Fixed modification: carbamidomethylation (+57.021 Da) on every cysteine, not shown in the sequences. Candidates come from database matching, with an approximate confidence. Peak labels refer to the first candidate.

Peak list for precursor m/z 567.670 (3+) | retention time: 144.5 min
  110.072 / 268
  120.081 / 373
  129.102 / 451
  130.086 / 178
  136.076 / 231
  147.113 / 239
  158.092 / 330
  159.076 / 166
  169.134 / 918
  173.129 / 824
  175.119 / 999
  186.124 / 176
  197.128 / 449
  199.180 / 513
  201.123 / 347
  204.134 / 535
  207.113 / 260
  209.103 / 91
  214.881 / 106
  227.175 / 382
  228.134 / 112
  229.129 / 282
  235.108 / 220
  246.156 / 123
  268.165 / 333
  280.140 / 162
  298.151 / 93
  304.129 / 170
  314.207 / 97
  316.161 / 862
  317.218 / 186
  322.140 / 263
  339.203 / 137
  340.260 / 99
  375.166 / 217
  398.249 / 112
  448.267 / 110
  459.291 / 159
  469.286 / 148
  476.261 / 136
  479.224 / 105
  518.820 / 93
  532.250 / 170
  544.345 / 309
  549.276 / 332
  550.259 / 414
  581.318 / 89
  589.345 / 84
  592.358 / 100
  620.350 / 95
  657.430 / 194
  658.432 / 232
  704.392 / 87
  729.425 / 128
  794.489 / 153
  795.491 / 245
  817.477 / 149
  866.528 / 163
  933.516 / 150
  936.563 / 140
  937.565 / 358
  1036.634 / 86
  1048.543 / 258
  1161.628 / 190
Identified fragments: {"120.081": "imm(F)", "129.102": "y1-H2O", "130.086": "y1-NH3", "147.113": "y1", "197.128": "b2-H2O", "459.291": "y4", "581.318": "y11++", "729.425": "y7", "933.516": "y9", "1048.543": "y10", "1161.628": "y11"}
Best candidate: TLLVILDGFGVNPSKK [very likely, 90%]
Modified residues: none; Explained intensity: 16%; Backbone bonds with an ion: 6 of 15; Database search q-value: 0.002

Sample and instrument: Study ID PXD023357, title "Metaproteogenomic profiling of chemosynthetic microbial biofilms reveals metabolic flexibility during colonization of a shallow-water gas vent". Sample conditions: organism: microbial mat metagenome (Epsilon- and Gammaproteobacteria); material: filamentous microbial biofilm; setting: shallow-water marine gas vent, about 3 m depth; extract: total protein, Laemmli buffer and urea, in-gel trypsin digest; method: label-free nanoLC-MS/MS, C18, Q Exactive HF, data-dependent acquisition. Digestion of the proteins employed trypsin.